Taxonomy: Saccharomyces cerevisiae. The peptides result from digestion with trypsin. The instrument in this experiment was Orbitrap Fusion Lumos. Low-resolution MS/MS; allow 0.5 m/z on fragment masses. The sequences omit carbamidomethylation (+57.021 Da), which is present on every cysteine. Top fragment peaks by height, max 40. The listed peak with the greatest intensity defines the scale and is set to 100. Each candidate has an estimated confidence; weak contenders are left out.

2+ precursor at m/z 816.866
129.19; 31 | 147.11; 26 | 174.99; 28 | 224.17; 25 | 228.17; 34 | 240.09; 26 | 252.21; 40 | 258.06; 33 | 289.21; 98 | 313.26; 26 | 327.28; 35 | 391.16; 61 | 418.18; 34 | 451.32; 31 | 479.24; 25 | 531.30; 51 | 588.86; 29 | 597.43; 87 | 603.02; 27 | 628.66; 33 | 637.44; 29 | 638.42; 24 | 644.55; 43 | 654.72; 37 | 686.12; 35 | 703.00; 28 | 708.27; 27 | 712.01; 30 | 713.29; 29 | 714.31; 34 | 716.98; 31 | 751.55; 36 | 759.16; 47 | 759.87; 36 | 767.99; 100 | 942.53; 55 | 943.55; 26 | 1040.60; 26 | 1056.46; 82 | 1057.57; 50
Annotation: 174.99 y1, 228.17 b2, 289.21 y2, 418.18 y3, 451.32 a4, 479.24 b4, 531.30 y4, 597.43 y10-H3PO4^2, 637.44 y10-H2O^2, 644.55 y5, 713.29 y6-H3PO4, 767.99 prec-H3PO4^2, 942.53 y8-H3PO4, 943.55 y8-H3PO4 isotope, 1040.60 y8, 1056.46 y9-H3PO4, 1057.57 y9-H3PO4 isotope
Candidate: INNHNNDS[+79.9663]ILENR (secure)
PTMs: phosphorylation on S8
Bond coverage: 8 of 12
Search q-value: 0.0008
Source protein: 2-deoxy-glucose resistant protein 2 (DGR2, P32330)
Residues: 709-721
Neutral mass: 1631.717 Da
Order not fixed by the main ion series: I1-N2, N3-H4, N6-S8